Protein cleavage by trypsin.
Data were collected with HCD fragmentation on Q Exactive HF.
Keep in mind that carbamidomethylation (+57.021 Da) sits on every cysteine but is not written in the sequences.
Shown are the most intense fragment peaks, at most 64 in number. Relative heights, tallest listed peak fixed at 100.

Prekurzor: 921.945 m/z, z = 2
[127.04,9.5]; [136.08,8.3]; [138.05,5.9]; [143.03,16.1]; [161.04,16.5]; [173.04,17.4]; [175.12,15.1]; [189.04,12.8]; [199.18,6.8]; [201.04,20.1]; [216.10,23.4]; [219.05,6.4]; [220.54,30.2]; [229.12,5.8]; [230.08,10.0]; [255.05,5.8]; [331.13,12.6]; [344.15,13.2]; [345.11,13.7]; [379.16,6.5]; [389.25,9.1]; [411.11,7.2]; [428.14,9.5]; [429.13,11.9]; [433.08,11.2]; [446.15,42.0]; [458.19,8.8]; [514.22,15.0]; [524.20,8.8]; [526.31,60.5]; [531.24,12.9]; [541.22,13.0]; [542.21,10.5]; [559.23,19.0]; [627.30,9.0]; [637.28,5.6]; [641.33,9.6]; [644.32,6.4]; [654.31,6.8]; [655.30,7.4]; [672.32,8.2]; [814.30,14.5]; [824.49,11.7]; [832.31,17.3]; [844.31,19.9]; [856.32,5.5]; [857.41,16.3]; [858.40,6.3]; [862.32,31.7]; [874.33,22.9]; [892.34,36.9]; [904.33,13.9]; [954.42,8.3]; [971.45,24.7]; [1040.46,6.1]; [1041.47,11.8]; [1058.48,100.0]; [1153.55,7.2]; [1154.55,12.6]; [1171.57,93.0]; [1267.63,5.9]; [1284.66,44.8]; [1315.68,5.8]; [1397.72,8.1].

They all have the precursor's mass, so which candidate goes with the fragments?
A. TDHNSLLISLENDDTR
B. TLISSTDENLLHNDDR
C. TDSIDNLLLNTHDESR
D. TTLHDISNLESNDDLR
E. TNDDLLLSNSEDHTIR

The answer is TNDDLLLSNSEDHTIR, option E.

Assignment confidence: 0.99
Identified fragments: y1 175.12, b2 216.10, int DL 229.12, int ND 230.08, b3 331.13, int DDL 344.15, int NDD 345.11, y3 389.25, b4-H2O 428.14, b4-NH3 429.13, b4 446.15, int NDDL 458.19, y4 526.31, a5 531.24, b5-H2O 541.22, b5-NH3 542.21, b5 559.23, y5 641.33, a6 644.32, b6-H2O 654.31, b6-NH3 655.30, b6 672.32, y7 857.41, y8-NH3 954.42, y8 971.45, y9-H2O 1040.46, y9-NH3 1041.47, y9 1058.48, y10-H2O 1153.55, y10-NH3 1154.55, y10 1171.57, y11-NH3 1267.63, y11 1284.66, y12 1397.72